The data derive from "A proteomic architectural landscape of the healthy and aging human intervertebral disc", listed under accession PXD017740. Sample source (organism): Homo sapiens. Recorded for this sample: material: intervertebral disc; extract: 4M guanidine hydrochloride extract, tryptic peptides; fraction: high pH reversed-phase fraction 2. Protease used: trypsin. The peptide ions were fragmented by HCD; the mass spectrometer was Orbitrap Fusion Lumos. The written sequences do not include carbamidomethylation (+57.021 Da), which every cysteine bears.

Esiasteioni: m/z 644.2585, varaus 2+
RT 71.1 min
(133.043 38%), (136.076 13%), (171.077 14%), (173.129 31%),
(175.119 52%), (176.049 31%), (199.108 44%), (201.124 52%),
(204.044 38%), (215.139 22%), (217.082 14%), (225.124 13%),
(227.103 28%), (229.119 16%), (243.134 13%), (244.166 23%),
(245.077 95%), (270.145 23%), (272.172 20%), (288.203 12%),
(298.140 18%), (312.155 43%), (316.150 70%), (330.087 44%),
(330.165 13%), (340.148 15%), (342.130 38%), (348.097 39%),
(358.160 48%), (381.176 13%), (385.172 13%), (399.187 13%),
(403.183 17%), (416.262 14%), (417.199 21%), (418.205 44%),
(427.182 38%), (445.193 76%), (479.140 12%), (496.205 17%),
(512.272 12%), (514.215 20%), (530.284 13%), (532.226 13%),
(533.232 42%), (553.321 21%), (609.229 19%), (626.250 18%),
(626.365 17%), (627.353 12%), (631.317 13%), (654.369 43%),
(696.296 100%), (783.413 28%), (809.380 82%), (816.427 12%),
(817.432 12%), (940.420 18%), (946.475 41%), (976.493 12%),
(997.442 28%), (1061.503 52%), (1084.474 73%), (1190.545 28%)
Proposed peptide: (carb)-CSGMLYDQDR
Assignment confidence: 0.90
Modified residues: carbamylation on the N-terminus
Elemental formula: C50H78N16O20S2
Theoretical neutral mass: 1286.5020 Da
Precursor mass error: +0.4 ppm
Intensity explained: 34%
Backbone bonds with an ion: 8 of 9
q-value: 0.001
Protein match: Cartilage intermediate layer protein 1 (CILP, O75339)
Observed mass: 1286.502 Da
Labelled peaks:
mz,ion
133.043,C(cam) immonium
136.076,Y immonium
175.119,y(1)
176.049,a(1)
204.044,b(1)
330.087,b(3)-H2O
348.097,b(3)
418.205,y(3)
479.140,b(4)
533.232,y(4)
696.296,y(5)
809.380,y(6)
940.420,y(7)
997.442,y(8)
1084.474,y(9)